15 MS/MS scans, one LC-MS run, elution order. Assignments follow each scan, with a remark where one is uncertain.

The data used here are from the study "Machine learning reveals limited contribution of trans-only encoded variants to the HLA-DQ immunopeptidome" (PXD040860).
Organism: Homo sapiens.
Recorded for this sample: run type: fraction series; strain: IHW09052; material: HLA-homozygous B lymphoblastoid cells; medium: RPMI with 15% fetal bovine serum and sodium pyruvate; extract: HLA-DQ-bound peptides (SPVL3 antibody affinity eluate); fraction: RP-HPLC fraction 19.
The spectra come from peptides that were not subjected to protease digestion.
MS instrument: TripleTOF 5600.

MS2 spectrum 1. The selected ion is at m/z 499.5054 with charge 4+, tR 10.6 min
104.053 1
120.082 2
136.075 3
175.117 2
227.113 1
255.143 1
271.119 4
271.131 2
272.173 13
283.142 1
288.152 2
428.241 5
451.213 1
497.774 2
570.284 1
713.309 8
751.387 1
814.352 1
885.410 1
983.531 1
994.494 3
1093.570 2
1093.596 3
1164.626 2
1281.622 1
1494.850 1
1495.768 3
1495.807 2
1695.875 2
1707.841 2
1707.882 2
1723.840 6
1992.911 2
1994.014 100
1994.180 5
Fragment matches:
175.117,y1
272.173,y2
428.241,y12^3
1707.841,y15
288.152,b2
451.213,b3
713.309,b5
814.352,b6
885.410,b7
1723.840,b15
255.143,y2-NH3
751.387,y7-NH3
1093.596,y10-NH3
1164.626,y11-NH3
271.119,b2-NH3
104.053,imm. M
120.082,imm. F
136.075,imm. Y
Proposed peptide: MRYFDTAVSRPGRGEPR
Match confidence: high, 90%
Protein match: HLA class I histocompatibility antigen, C alpha chain (HLA-C, P10321); Order taken from the database: M1-R2, F4-D5, V8-E15

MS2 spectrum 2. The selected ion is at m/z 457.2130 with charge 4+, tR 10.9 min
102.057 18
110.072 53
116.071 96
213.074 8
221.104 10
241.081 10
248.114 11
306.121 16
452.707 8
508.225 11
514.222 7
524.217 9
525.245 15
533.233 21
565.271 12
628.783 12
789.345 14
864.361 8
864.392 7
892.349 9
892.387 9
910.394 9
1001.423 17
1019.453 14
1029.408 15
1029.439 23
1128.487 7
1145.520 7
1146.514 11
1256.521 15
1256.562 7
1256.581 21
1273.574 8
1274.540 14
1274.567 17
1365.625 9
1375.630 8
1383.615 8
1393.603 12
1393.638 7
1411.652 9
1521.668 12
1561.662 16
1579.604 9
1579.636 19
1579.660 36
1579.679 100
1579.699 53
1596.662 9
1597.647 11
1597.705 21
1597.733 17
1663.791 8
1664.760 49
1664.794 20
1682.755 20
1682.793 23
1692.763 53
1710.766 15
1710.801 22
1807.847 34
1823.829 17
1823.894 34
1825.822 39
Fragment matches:
116.071,y1
1019.453,y9
524.217,b8^2
1146.514,b9
1274.567,b10
514.222,b12^3
1597.705,b13
533.233,b13^3
1710.766,b14
241.081,b2-H2O
525.245,b4-H2O
789.345,b6-H2O
892.349,b7-H2O
1029.408,b8-H2O
1128.487,b9-H2O
1256.562,b10-H2O
628.783,b10-H2O^2
1393.603,b11-H2O
1579.679,b13-H2O
1692.763,b14-H2O
452.707,precursor-H2O^4
1825.822,precursor
110.072,imm. H
Proposed peptide: EEQRYTCHVQHEGLP
Match confidence: very high, 99%
Order taken from the database: E1-T6, C7-H8, H11-E12

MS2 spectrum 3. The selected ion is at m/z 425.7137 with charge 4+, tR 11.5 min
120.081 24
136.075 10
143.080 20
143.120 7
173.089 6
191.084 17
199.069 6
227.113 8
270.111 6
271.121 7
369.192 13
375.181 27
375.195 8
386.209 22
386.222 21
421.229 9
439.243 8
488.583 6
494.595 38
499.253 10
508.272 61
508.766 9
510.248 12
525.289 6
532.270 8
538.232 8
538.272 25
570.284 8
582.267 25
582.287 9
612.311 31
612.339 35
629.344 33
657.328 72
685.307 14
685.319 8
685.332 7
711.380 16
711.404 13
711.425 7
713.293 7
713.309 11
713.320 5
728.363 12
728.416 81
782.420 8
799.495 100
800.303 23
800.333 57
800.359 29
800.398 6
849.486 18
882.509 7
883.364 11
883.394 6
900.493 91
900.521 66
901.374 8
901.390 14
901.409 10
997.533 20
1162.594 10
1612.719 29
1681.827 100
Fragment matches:
386.209,y4
629.344,y6
728.416,y7
900.493,y9
508.272,y10^2
1162.594,y11
494.595,y13^3
538.272,y14^3
375.181,b3
685.307,b5
800.333,b6
901.390,b7
369.192,y4-NH3
525.289,y5-NH3
612.311,y6-NH3
711.380,y7-NH3
782.420,y8-NH3
997.533,y10-H2O
499.253,y10-H2O^2
883.364,b7-H2O
191.084,a2
582.267,internal-RYFD
120.081,imm. F
136.075,imm. Y
Proposed peptide: SMRYFDTAVSRPGRG
Match confidence: very high, 99%
Protein match: HLA class I histocompatibility antigen, C alpha chain (HLA-C, P10321); Order taken from the database: S10-R11, P12-G15

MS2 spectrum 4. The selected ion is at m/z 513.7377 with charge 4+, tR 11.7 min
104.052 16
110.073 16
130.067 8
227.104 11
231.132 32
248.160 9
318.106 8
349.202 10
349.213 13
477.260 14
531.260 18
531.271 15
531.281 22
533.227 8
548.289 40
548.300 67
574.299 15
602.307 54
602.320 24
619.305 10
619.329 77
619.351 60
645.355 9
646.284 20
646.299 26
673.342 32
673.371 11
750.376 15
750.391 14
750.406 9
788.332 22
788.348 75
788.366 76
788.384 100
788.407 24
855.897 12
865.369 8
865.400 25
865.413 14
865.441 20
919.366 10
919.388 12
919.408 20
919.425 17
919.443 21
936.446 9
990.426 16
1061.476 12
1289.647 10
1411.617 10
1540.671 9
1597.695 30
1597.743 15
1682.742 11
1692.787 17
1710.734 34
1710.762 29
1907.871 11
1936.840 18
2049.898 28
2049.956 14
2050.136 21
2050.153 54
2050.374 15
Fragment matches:
1411.617,b11
1540.671,b12
1597.695,b13
533.227,b13^3
1710.762,b14
855.897,b14^2
1936.840,b16
646.299,b16^3
227.104,y2-H2O
1692.787,b14-H2O
110.073,imm. H
Proposed peptide: EEQRYTCHVQHEGLPEP
Match confidence: moderate, 80%
Alternatives: something else, very low, 20%

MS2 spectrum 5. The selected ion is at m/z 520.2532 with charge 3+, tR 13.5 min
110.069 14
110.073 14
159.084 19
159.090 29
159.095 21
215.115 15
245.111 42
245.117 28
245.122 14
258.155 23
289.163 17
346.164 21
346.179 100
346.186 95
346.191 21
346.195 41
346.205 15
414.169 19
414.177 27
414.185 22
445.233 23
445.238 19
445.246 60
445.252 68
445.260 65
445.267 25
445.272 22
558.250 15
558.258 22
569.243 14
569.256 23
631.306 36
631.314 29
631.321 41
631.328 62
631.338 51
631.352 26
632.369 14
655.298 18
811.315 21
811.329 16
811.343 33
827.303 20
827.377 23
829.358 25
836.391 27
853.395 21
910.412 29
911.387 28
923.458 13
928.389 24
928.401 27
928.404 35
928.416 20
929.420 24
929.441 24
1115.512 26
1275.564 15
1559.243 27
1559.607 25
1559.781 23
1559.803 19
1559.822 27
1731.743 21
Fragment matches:
289.163,y3
346.186,y4
445.252,y5
631.328,y6
414.177,b3
829.358,b8
928.416,b9
215.115,y2-NH3
811.343,b8-H2O
910.412,b9-H2O
655.298,b13-H2O^2
110.073,imm. H
159.090,imm. W
Proposed peptide: FHEPGSSSVWVGGRG
Match confidence: high, 90%
Protein match: Semaphorin-7A (SEMA7A, O75326); Order taken from the database: F1-E3, P4-S8, G13-G15

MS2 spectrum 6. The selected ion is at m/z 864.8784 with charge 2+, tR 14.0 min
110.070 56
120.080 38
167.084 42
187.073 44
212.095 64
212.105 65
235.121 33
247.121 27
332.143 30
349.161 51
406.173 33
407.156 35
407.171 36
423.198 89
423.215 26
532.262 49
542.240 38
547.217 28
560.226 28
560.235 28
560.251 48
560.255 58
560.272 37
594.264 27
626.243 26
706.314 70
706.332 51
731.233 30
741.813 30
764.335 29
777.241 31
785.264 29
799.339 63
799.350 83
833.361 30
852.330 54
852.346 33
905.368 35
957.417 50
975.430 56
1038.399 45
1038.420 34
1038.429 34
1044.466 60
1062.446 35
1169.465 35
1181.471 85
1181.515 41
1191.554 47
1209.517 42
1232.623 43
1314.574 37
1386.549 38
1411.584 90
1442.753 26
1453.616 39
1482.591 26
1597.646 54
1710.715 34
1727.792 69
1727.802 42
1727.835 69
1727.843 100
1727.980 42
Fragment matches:
212.105,b2
423.198,b4
560.255,b5
975.430,b10
1062.446,b11
1209.517,b12
1411.584,b14
741.813,b15^2
1597.646,b16
799.339,b16^2
406.173,b4-NH3
542.240,b5-H2O
957.417,b10-H2O
1044.466,b11-H2O
532.262,a5
349.161,internal-PNH
110.070,imm. H
120.080,imm. F
Proposed peptide: PNPNHPSSSGSFSDADL
Match confidence: very high, 99%
Protein match: CD99 antigen (CD99, P14209); Order taken from the database: P1-N2, P3-N4, P6-G10, S13-D14

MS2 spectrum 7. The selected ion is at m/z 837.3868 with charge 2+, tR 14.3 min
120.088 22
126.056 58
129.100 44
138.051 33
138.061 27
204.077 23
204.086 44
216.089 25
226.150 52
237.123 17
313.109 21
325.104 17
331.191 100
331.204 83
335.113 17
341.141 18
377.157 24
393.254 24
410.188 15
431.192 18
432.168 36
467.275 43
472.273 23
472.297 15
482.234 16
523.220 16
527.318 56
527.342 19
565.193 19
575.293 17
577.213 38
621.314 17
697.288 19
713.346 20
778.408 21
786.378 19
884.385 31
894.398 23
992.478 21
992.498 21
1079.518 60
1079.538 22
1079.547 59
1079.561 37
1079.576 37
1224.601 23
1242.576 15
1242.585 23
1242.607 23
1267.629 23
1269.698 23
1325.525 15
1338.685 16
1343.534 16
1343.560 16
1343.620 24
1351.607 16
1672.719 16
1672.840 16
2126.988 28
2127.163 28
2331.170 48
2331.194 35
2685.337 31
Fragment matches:
331.204,y3
527.318,y5
992.498,y10
1079.538,y11
1242.607,y12
432.168,b4
1343.560,b13
1224.601,y12-H2O
313.109,b3-H2O
Proposed peptide: SENTYSSGSSFPVPKS
Match confidence: high, 90%
Protein match: Desmoglein-2 (DSG2, Q14126); Order taken from the database: S1-T4, S7-F11, P12-V13, P14-S16

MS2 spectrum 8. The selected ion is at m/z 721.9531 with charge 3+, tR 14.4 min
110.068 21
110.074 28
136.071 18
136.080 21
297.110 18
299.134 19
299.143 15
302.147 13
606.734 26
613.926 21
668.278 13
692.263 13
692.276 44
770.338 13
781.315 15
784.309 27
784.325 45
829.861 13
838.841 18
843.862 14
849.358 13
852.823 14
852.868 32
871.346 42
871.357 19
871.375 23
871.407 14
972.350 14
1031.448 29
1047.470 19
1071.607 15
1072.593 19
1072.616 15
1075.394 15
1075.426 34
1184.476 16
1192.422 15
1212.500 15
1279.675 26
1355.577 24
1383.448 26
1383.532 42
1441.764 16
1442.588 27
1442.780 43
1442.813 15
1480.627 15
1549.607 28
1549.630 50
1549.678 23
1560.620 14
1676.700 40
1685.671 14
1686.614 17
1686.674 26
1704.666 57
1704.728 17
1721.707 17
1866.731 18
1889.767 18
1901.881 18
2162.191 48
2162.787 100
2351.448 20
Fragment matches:
297.110,y2
781.315,y6
871.357,b7
1075.426,b9
606.734,b10^2
1383.532,b12
692.276,b12^2
784.309,b14^2
1704.666,b15
1549.607,b14-H2O
1686.674,b15-H2O
299.134,internal-NPS
110.074,imm. H
Proposed peptide: [Gln->pyro-Glu]-QDRPFEDTCHGNPSHYYD
Match confidence: high, 90%
Protein match: Tumor necrosis factor receptor superfamily member 8 (TNFRSF8, P28908); Order taken from the database: Q1-D7, T8-C9, G11-N12, P13-S14, Y17-D18

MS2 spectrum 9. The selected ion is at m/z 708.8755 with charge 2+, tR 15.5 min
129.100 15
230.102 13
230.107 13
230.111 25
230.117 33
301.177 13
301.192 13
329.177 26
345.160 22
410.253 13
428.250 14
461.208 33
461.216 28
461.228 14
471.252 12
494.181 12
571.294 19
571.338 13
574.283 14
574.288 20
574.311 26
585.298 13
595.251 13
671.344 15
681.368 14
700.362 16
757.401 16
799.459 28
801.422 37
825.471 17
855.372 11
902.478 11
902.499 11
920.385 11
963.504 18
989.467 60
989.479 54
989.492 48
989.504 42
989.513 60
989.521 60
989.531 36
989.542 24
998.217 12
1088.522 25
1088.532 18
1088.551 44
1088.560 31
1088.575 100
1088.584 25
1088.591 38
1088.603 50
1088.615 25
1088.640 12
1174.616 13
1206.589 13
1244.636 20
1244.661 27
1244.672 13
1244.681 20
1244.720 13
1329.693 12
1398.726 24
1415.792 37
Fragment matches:
461.208,y4
574.288,y5
801.422,y7
902.478,y8
989.504,y9
1088.575,y10
1244.661,y12
230.111,b3
329.177,b4
428.250,b5
700.362,precursor-NH3^2
Proposed peptide: TAGVVSTNLIRNGD
Match confidence: very high, 99%
Protein match: HLA class II histocompatibility antigen, DP beta 1 chain (HLA-DPB1, P04440); Order taken from the database: T1-A2, N8-L9, R11-D14

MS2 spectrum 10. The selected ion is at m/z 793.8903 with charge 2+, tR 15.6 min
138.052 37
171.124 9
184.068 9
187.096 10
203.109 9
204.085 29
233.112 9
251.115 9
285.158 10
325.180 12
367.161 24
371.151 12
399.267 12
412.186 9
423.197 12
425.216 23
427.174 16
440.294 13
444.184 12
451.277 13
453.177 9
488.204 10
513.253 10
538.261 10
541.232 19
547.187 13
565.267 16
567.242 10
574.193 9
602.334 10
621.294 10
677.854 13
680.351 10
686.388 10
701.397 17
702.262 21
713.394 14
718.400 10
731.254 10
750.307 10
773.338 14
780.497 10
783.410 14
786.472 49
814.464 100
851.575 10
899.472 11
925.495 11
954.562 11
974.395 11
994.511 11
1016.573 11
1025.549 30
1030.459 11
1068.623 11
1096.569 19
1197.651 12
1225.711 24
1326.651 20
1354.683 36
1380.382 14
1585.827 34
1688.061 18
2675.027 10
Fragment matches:
233.112,y2
773.338,y7
440.294,b4
814.464,b8
1025.549,b10
1354.683,b13
677.854,b13^2
786.472,a8
412.186,internal-PNAE
Proposed peptide: VIARGTCIPNAEEVD
Match confidence: high, 90%
Protein match: Ephrin type-B receptor 1 (EPHB1, P54762); Order taken from the database: V1-R4, G5-I8, P9-N10, A11-E13, V14-D15

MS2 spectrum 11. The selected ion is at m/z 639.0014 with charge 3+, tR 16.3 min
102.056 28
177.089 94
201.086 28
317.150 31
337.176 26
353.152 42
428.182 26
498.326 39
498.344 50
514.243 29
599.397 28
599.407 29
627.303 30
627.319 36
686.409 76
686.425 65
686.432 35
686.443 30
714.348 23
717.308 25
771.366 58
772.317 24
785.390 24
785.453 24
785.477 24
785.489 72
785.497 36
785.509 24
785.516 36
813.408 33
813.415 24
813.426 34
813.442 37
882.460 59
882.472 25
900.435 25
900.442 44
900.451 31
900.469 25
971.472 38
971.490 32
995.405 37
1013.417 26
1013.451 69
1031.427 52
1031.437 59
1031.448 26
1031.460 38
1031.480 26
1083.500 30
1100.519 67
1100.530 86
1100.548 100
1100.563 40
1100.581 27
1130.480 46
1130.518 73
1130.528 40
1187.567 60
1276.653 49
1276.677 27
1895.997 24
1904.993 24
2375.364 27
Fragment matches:
498.344,y4
599.397,y5
686.425,y6
785.489,y7
514.243,b4
772.317,b6
1031.437,b9
1130.518,b10
428.182,b7-H2O^2
1013.417,b9-H2O
102.056,imm. E
Proposed peptide: RNDQEETTGVVSTPLIR
Match confidence: high, 90%
Protein match: HLA class II histocompatibility antigen, DQ beta 1 chain (HLA-DQB1, P01920); Order taken from the database: R1-Q4, T7-G9, P14-R17

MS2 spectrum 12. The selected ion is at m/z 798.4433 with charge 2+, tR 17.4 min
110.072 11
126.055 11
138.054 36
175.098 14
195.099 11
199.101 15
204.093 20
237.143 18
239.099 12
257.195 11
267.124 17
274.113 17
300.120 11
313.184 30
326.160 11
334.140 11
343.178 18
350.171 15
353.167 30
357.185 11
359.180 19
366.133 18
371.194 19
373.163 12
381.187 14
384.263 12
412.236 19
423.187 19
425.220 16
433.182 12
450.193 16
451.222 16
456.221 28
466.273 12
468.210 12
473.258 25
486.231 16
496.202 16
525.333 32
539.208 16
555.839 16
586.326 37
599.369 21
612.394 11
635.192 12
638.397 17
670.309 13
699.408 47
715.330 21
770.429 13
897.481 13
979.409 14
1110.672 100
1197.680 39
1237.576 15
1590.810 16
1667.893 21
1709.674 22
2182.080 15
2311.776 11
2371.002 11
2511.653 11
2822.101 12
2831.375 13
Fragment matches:
473.258,y5
586.326,y6
699.408,y7
1110.672,y11
555.839,y11^2
1197.680,y12
300.120,b3
486.231,b5
670.309,b7
897.481,b9
456.221,y5-NH3
468.210,b5-H2O
371.194,internal-SVSP
Proposed peptide: [Gln->pyro-Glu]-QTSVSPSKVILPRGGS
Match confidence: high, 90%
Protein match: Intercellular adhesion molecule 1 (ICAM1, P05362); Order taken from the database: Q1-S3, P6-S7, K8-V9, P12-S16

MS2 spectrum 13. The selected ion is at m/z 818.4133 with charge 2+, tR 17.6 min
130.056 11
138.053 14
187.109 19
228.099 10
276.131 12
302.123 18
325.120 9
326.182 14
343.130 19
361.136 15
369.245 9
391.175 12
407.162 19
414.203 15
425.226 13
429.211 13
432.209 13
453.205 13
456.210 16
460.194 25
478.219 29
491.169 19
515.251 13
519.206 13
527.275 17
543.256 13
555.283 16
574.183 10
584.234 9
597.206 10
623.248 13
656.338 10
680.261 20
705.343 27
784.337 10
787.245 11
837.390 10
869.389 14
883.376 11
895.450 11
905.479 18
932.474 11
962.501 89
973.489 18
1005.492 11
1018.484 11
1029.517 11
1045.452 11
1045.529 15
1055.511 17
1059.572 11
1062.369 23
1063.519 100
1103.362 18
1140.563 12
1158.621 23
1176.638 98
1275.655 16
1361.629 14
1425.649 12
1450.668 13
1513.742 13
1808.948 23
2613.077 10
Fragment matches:
478.219,y4
705.343,y6
905.479,y8
962.501,y9
1063.519,y10
1176.638,y11
361.136,b4
1158.621,b12
1045.529,y10-H2O
228.099,b3-H2O
343.130,b4-H2O
555.283,b6-H2O
656.338,b7-H2O
Proposed peptide: GTSDVITGSIQVSSRE
Match confidence: high, 90%
Protein match: Integrin alpha-4 (ITGA4, P13612); Order taken from the database: G1-D4, S9-I10, Q11-V12, S13-E16

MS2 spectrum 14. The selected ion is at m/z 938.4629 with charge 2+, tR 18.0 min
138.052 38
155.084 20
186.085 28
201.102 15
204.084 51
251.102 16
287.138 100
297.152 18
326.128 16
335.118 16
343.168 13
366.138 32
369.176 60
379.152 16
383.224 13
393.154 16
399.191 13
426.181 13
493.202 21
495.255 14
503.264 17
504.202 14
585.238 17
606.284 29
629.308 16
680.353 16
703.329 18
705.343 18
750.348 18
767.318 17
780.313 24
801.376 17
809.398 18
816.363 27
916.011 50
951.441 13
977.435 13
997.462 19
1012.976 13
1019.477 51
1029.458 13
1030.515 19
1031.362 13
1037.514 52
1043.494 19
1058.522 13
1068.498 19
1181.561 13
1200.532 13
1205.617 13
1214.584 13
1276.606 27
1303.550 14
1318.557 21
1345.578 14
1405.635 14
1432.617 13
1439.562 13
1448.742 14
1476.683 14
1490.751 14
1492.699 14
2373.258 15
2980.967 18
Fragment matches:
287.138,y4
705.343,b7
1276.606,b14
1405.635,b15
1476.683,b16
1019.477,b11-H2O
Proposed peptide: VPPDPAQSGSTPAAEALPGGG
Match confidence: high, 90%
Protein match: Integral membrane protein DGCR2/IDD (DGCR2, P98153); Order taken from the database: V1-Q7, S8-A14, P18-G21

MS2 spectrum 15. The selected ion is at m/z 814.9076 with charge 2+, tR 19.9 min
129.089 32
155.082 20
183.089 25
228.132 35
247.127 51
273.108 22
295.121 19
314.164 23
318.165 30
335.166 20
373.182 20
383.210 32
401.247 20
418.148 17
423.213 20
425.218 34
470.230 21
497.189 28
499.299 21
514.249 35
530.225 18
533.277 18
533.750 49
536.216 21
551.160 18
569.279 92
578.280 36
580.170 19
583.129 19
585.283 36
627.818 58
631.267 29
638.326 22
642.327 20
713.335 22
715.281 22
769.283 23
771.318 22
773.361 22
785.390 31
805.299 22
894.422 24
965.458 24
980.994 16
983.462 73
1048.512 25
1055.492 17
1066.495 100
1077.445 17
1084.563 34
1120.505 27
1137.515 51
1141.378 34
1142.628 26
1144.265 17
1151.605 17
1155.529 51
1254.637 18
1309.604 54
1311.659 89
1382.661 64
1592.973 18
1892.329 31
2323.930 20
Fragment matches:
247.127,y2
318.165,y3
585.283,b6
983.462,b10
1155.529,b12
1254.637,b13
1311.659,b14
1382.661,b15
894.422,b9-H2O
965.458,b10-H2O
1066.495,b11-H2O
1137.515,b12-H2O
228.132,internal-AVG
514.249,internal-PITSD
Proposed peptide: APITSDPTEATAVGAVE
Match confidence: high, 90%
Protein match: Pyruvate kinase PKM (PKM, P14618); Order taken from the database: A1-D6, P7-A10, T11-A12, V16-E17